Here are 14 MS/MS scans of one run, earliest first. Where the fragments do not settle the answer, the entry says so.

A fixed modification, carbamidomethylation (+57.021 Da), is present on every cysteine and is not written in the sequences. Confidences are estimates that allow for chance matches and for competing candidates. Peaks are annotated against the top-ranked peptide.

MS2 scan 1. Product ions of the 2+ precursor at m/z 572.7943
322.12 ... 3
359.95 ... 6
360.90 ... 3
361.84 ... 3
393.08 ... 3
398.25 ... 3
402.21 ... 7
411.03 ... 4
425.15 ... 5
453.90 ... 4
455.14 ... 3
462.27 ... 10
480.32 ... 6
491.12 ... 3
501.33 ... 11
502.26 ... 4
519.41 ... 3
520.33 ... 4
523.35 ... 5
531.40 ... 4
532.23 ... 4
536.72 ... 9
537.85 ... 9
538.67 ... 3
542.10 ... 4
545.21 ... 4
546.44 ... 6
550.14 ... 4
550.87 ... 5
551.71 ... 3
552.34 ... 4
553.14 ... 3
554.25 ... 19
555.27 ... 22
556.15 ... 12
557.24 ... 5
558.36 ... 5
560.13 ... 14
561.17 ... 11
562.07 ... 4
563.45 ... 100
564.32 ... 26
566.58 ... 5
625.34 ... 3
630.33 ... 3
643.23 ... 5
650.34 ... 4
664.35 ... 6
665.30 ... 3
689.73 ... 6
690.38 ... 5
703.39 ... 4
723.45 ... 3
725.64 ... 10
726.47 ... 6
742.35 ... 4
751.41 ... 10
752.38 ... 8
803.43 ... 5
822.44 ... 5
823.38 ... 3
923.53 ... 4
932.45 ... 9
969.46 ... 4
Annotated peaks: 322.12 [b3], 393.08 [b4], 402.21 [y3], 462.27 [y8^2 or b5-H2O], 480.32 [b5], 501.33 [y4], 502.26 [y4 13C], 563.45 [prec-H2O^2], 625.34 [b6-H2O], 643.23 [b6], 664.35 [y5], 665.30 [y5 13C], 742.35 [b7], 751.41 [y6], 822.44 [y7], 823.38 [y7 13C], 923.53 [y8], 969.46 [b9]
Assignment: GYTASYVQVR as its M+1 isotope (confidence 0.99)
Mods: none | Intensity explained: 40% | Backbone bonds with an ion: 7 of 9 | Order taken from the database: G1-Y2, Q8-V9

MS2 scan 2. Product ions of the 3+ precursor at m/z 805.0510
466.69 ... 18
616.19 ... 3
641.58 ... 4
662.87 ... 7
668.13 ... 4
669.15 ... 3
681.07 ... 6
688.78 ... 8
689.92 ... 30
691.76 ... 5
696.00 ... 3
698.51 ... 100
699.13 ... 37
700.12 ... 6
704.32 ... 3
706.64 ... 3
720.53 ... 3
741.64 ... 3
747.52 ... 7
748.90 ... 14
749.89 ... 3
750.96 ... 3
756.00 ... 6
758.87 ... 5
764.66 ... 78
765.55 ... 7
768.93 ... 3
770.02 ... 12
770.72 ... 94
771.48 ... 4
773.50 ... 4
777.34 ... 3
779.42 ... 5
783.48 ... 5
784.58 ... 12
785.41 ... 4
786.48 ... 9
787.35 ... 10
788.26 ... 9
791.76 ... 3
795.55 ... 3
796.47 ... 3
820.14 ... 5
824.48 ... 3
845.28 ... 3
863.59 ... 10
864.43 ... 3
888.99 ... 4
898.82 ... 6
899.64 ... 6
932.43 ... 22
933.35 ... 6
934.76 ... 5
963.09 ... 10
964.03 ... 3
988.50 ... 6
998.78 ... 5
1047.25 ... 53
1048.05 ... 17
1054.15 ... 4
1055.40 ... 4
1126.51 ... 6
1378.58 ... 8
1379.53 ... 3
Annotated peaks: 616.19 [b7], 698.51 [y23^3], 748.90 [y15^2 or b18-H2O^2], 784.58 [y16^2], 820.14 [y17^2], 845.28 [b10], 863.59 [y18^2], 963.09 [y21^2], 1047.25 [y23^2]
Assignment: DGFPAGAASAAGGAPQMGHSSALQQK as its M+1 isotope (confidence 0.90)
Mods: none | Intensity explained: 28% | Backbone bonds with an ion: 6 of 25 | Order taken from the database: D1-F3, P4-A5, G6-A7, A11-K26

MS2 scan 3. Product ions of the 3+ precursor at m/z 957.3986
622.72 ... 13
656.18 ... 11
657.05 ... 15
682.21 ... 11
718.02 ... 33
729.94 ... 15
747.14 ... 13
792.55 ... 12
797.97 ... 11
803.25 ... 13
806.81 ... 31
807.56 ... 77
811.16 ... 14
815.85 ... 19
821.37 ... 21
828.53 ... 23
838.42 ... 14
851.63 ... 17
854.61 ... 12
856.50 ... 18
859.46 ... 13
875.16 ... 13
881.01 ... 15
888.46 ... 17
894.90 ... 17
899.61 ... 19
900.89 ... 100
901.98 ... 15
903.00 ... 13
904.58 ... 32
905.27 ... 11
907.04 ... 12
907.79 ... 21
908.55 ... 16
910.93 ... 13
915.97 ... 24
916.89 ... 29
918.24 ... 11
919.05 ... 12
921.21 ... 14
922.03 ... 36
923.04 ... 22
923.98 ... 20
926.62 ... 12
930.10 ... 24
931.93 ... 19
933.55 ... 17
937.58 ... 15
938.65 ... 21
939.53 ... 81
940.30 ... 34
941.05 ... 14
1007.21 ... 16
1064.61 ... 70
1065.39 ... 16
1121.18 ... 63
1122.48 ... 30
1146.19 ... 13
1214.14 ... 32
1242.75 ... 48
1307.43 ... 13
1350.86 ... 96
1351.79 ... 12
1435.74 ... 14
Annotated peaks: 838.42 [y16^2], 900.89 [y25^3], 1007.21 [y19^2], 1064.61 [y20^2], 1121.18 [y21^2], 1214.14 [y22^2], 1242.75 [y23^2], 1350.86 [y25^2]
Assignment: AVSEGWLDSSYESSGAN[Deamidated]GSVQDDDHEK (confidence 0.65)

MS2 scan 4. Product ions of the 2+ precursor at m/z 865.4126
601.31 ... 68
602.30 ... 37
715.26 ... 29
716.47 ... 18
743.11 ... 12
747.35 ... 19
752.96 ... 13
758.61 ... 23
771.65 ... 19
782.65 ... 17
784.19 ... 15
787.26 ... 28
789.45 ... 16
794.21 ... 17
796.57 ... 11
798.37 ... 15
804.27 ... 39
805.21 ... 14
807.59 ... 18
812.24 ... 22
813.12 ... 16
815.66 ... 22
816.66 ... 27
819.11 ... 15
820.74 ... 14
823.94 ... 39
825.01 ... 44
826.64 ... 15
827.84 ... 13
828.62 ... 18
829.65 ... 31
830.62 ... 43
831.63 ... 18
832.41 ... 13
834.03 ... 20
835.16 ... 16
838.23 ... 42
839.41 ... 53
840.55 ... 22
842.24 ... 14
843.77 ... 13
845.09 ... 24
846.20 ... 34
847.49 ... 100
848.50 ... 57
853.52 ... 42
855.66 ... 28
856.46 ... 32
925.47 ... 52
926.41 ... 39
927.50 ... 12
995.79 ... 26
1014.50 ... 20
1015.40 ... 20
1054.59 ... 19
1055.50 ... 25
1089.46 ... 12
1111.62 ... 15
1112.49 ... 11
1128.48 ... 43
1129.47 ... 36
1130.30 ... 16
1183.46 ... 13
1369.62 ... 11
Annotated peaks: 601.31 [y5], 715.26 [y6], 787.26 [b6-NH3], 804.27 [b6], 805.21 [b6 13C], 925.47 [y8], 926.41 [y8 13C], 1014.50 [b8], 1054.59 [y9], 1128.48 [b9], 1129.47 [b9 13C]
Assignment: VNM[Oxidation]WQEPLNPGNWK as its M+1 isotope (confidence 0.90); VNM[Oxidation]WQEPLN[Deamidated]PGNWK (confidence 0.05)
The 1 Da shift has two readings: isotope or deamidation.
Mods: oxidation on M3 | Intensity explained: 24% | Backbone bonds with an ion: 4 of 13 | Order taken from the database: V1-Q5, P7-L8, P10-K14

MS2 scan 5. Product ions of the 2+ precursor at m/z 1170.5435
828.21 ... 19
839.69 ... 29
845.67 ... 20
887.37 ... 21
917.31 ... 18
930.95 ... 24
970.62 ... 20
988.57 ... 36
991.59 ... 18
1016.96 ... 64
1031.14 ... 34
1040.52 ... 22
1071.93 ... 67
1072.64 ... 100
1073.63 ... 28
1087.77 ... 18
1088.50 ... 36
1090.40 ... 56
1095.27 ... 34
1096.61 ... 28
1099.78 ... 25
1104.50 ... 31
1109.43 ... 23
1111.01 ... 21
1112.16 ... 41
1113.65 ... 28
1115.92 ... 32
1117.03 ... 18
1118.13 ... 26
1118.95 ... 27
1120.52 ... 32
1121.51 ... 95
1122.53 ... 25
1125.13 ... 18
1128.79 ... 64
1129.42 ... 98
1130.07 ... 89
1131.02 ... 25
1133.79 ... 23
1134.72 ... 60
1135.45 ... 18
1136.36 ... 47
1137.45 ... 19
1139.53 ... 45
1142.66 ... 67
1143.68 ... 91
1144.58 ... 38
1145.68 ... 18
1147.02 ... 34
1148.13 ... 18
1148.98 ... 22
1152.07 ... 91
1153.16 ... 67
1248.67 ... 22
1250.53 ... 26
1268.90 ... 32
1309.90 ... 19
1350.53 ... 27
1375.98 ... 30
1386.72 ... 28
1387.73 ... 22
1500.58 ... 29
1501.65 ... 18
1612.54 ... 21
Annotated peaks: 1090.40 [b9], 1121.51 [y10], 1122.53 [y10 13C], 1386.72 [y12], 1387.73 [y12 13C], 1500.58 [y13], 1501.65 [y13 13C]
Assignment: NYGFEEVNHQMAEQLAMISK as its M+1 isotope (confidence 0.50)

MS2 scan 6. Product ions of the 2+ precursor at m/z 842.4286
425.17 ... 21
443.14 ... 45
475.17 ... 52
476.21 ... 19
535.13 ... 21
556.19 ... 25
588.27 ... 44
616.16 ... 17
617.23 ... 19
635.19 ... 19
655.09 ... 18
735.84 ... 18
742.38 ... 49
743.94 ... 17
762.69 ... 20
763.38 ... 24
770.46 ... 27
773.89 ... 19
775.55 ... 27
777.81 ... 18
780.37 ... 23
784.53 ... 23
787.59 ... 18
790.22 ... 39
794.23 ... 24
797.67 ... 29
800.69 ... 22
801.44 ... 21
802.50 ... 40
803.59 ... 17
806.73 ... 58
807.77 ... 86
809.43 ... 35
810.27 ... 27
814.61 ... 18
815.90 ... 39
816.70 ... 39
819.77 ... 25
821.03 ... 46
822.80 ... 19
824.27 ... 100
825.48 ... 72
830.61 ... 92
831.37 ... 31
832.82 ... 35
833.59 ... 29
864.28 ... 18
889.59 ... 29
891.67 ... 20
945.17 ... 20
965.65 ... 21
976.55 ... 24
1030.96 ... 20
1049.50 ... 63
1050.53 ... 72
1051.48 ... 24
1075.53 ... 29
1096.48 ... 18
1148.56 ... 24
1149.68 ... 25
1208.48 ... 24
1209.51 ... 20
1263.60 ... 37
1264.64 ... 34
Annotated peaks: 475.17 [y4], 476.21 [y4 13C], 535.13 [b5], 588.27 [y5], 616.16 [b6-H2O], 617.23 [b6-NH3], 794.23 [b7], 802.50 [y7], 803.59 [y7 13C], 832.82 [prec-H2O^2], 864.28 [b8-NH3], 889.59 [y8], 1049.50 [y9], 1148.56 [y10], 1208.48 [b11], 1209.51 [b11 13C], 1263.60 [y11], 1264.64 [y11 13C]
Assignment: ASNFDVCSTLLSQLK as its M+1 isotope (confidence 0.95)
Mods: only the fixed ones | Intensity explained: 26% | Backbone bonds with an ion: 7 of 14 | Order taken from the database: A1-F4, T9-L10, S12-K15

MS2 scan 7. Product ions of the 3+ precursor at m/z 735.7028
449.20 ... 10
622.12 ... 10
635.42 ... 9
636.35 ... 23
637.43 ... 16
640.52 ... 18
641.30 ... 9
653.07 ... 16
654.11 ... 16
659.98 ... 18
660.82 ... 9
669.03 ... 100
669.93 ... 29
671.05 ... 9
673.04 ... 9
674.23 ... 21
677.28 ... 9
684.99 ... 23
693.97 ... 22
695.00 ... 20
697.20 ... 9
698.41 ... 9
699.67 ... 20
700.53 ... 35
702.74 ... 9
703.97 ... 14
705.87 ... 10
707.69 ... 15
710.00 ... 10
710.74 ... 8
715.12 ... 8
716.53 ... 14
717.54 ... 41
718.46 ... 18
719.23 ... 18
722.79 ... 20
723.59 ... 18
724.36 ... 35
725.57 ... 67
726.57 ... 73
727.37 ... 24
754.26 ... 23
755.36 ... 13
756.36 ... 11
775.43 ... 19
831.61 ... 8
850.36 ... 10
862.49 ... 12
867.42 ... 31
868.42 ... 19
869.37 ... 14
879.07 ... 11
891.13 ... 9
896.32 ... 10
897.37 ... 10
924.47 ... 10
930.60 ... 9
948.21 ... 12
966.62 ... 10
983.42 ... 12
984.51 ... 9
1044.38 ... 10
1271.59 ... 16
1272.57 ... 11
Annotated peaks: 636.35 [y6], 640.52 [y12^2], 669.03 [y13^2], 702.74 [b13^2], 725.57 [y14^2], 754.26 [b6], 755.36 [b6 13C], 850.36 [b7-NH3], 867.42 [b7], 868.42 [b7 13C], 896.32 [y8], 924.47 [b8], 983.42 [y9], 984.51 [y9 13C]
Assignment: YFNVMVLGPAQSPYEGGVFK as its M+2 isotope (confidence 0.90)
Mods: none | Intensity explained: 30% | Backbone bonds with an ion: 7 of 19 | Order taken from the database: Y1-V6, P9-Q11, E15-K20

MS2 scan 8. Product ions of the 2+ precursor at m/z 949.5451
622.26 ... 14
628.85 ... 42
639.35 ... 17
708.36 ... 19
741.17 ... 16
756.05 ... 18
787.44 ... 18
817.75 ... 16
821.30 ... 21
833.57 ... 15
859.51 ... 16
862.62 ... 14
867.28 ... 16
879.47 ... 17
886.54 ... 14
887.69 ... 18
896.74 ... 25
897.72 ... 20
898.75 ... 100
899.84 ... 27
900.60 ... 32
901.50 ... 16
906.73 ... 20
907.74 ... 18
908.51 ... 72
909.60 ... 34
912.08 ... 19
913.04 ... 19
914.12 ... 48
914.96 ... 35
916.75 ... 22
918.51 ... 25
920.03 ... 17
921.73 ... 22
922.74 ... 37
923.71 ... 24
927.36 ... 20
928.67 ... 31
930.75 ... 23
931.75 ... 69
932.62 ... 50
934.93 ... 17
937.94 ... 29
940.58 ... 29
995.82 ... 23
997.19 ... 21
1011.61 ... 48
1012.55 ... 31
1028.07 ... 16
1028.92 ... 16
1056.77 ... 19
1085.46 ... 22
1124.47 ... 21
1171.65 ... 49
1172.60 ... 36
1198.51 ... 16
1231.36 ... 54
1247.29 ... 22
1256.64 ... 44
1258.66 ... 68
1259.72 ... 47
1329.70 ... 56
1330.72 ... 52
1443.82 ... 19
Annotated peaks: 622.26 [b6-NH3], 639.35 [b6], 708.36 [b7-H2O], 886.54 [b8], 1011.61 [y9], 1012.55 [y9 13C], 1171.65 [y10], 1172.60 [y10 13C], 1258.66 [y11], 1259.72 [y11 13C], 1329.70 [y12], 1330.72 [y12 13C]
Assignment: VNQLLASCPIEVLTLVK as its M+1 isotope (confidence 0.80)

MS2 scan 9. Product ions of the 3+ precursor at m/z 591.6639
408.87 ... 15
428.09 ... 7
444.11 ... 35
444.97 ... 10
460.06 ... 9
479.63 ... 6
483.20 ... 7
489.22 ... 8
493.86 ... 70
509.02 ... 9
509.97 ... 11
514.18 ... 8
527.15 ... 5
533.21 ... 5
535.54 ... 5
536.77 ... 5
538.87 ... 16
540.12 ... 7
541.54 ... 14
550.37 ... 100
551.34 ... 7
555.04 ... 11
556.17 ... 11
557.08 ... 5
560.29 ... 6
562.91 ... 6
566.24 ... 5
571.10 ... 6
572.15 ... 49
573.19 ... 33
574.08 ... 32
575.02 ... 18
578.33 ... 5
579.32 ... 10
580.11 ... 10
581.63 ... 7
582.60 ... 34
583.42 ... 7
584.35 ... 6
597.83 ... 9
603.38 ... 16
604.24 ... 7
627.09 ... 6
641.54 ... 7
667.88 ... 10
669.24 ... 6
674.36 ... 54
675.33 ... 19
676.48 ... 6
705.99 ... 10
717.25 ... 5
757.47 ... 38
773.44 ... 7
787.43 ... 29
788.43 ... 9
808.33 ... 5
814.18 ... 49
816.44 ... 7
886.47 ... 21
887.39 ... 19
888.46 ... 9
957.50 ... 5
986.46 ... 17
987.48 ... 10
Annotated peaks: 444.11 [b8^2 or y8^2], 493.86 [b9^2], 550.37 [b10^2], 603.38 [y5], 604.24 [y5 13C], 674.36 [y6], 675.33 [y6 13C], 717.25 [b6], 757.47 [b14^2], 787.43 [y7], 814.18 [b15^2], 816.44 [b7], 886.47 [y8], 957.50 [y9], 986.46 [b9], 987.48 [b9 13C]
Assignment: PINYTQVAVLADDILK (confidence 0.90)
Mods: none | Precursor error: -1.2 ppm | Intensity explained: 48% | Backbone bonds with an ion: 8 of 15 | Order taken from the database: P1-Q6, D12-I14

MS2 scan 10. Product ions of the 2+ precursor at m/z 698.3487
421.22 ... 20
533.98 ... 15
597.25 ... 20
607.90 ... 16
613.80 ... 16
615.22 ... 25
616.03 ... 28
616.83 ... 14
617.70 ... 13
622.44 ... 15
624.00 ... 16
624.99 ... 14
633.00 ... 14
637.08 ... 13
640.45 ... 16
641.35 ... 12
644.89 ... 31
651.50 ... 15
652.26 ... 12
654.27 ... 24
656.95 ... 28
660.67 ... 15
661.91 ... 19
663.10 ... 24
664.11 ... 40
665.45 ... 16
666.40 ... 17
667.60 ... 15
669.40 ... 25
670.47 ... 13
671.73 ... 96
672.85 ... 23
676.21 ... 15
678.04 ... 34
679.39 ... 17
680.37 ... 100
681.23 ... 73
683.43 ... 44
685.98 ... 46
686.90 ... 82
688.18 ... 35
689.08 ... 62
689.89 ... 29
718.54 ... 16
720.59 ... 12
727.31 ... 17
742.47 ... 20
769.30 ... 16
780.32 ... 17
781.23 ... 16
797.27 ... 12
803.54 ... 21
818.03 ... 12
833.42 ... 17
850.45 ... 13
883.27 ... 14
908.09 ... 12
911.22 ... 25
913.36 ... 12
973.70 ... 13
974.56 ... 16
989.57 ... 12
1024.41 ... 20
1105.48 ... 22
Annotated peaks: 421.22 [y3], 597.25 [b6-H2O], 615.22 [b6], 669.40 [y11^2], 689.08 [prec-H2O^2], 780.32 [y6], 911.22 [y7], 974.56 [b9], 1024.41 [y8], 1105.48 [b10]
Assignment: GITVLMDMLMDR as its M+1 isotope (confidence 0.75)

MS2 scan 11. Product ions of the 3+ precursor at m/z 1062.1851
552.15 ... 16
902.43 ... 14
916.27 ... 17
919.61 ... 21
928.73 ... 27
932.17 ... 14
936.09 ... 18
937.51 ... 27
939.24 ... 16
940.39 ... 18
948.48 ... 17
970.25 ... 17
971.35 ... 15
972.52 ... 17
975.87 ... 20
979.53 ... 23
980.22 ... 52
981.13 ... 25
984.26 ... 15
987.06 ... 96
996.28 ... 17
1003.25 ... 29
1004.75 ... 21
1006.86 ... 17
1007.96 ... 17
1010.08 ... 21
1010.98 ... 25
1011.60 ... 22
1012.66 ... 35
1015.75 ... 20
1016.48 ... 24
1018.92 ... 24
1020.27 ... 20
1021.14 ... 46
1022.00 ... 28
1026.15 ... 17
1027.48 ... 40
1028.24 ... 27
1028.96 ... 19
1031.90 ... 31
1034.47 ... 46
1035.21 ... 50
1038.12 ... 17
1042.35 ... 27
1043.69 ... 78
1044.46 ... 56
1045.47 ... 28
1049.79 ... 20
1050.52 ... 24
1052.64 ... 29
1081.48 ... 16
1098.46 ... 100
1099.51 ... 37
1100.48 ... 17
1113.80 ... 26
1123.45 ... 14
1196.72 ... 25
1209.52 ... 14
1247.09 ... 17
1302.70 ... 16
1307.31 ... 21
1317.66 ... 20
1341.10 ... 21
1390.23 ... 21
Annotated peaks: 552.15 [y4], 902.43 [b10], 937.51 [b19^2], 940.39 [y7], 987.06 [b20^2], 1034.47 [b21-H2O^2], 1043.69 [b21^2], 1081.48 [y9-NH3], 1098.46 [y9], 1099.51 [y9 13C], 1113.80 [b23-H2O^2], 1390.23 [b27^2]
Assignment: LSSATGGTVQTSVNNVIDEVLGTCEVFEEK as its M+1 isotope (confidence 0.60)

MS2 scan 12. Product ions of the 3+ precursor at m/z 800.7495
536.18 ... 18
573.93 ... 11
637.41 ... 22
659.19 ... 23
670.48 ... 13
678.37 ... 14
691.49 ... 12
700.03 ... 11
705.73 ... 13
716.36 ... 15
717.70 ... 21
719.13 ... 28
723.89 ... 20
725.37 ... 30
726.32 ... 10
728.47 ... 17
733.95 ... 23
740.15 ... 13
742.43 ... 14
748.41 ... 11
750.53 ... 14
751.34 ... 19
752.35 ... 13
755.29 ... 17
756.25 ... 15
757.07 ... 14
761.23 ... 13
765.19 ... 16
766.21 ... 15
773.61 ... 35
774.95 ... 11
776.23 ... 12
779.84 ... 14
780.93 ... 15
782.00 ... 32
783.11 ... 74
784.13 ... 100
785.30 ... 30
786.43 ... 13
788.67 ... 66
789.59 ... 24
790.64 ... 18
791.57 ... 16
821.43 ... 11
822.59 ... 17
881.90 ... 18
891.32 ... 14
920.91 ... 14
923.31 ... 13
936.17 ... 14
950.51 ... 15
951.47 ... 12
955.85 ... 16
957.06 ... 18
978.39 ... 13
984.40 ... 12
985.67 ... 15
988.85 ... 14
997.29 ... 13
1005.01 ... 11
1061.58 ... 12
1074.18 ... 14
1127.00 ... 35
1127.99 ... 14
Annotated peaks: 536.18 [y4], 637.41 [y5], 725.37 [b15^2], 750.53 [y6], 821.43 [y7], 881.90 [b18^2], 891.32 [b9], 950.51 [y8], 978.39 [b10], 985.67 [y18^2], 1127.00 [b22^2]
Assignment: SGEGVYVQASTLGSLEALTEFLK as its M+1 isotope (confidence 0.90)
Mods: none | Intensity explained: 16% | Backbone bonds with an ion: 9 of 22 | Order taken from the database: S1-V5, Y6-A9, T11-L15, E20-L22

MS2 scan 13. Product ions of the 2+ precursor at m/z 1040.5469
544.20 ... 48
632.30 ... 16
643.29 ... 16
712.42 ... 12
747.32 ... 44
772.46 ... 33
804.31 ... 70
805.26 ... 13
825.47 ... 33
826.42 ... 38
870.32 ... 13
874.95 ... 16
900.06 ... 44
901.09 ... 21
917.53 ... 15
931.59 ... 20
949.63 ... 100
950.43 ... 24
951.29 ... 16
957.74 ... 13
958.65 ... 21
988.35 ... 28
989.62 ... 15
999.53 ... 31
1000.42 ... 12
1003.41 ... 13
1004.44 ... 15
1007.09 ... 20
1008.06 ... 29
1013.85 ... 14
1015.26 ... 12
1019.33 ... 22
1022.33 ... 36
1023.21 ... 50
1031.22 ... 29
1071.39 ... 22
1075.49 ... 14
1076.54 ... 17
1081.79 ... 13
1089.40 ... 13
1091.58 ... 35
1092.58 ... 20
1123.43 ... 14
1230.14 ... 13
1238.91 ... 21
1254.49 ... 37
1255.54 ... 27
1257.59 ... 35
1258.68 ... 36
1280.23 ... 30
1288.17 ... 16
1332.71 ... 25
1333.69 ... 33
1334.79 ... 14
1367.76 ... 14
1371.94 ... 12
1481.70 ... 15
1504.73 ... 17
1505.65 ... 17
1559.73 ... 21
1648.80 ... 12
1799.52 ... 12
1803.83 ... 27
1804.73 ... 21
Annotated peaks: 544.20 [y5-NH3], 632.30 [y6], 712.42 [b7], 747.32 [y7], 804.31 [y8], 805.26 [y8 13C], 825.47 [b8], 917.53 [y9], 1004.44 [y10], 1031.22 [prec-H2O^2], 1075.49 [b10], 1091.58 [y11], 1092.58 [y11 13C], 1254.49 [y12], 1255.54 [y12 13C], 1257.59 [b12-H2O], 1332.71 [b13], 1367.76 [y13], 1803.83 [b18], 1804.73 [b18 13C]
Assignment: DLSGLLLLYSSLGDAEGVEK as its M+1 isotope (confidence 0.90)
Mods: none | Intensity explained: 35% | Backbone bonds with an ion: 9 of 19 | Order taken from the database: D1-L7, A15-V18, E19-K20

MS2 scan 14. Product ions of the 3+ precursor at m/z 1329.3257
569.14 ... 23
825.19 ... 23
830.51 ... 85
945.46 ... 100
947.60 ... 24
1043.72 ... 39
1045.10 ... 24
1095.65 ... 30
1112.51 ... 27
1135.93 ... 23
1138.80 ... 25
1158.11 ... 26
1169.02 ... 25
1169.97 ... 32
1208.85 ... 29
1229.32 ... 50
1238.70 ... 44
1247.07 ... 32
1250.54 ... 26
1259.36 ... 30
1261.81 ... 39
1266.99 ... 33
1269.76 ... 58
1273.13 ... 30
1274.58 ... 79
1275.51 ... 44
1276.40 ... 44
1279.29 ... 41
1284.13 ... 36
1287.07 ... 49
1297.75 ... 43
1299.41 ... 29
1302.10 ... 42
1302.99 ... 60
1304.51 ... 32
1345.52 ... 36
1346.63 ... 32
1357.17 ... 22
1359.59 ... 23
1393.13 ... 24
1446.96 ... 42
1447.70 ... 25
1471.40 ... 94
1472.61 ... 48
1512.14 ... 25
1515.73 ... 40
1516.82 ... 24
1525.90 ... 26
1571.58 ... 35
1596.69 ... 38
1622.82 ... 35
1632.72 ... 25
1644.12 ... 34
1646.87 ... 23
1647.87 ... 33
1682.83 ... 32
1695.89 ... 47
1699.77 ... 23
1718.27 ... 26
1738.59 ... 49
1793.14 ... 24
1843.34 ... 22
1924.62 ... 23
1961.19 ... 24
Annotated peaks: 830.51 [y8], 945.46 [y9], 1043.72 [y21^2], 1169.97 [b24^2], 1274.58 [b12], 1275.51 [b12 13C], 1345.52 [b13], 1346.63 [b13 13C], 1359.59 [y13], 1446.96 [y14], 1471.40 [b30^2], 1515.73 [b15 or y31^2], 1646.87 [y16], 1699.77 [b17]
Assignment: YDTNSAESSTFAAGIALEALAGVVSLSDAEVDPSMIGVVK as its M+1 isotope (confidence 0.90)
Mods: none | Intensity explained: 30% | Backbone bonds with an ion: 10 of 39 | Order taken from the database: Y1-A12, G14-L17, E18-A19, L20-V24, S25-L26, D28-E30, P33-K40

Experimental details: The sample was digested using trypsin. Peptides were fragmented with CID. Expect fragment mass errors of up to 0.5 m/z.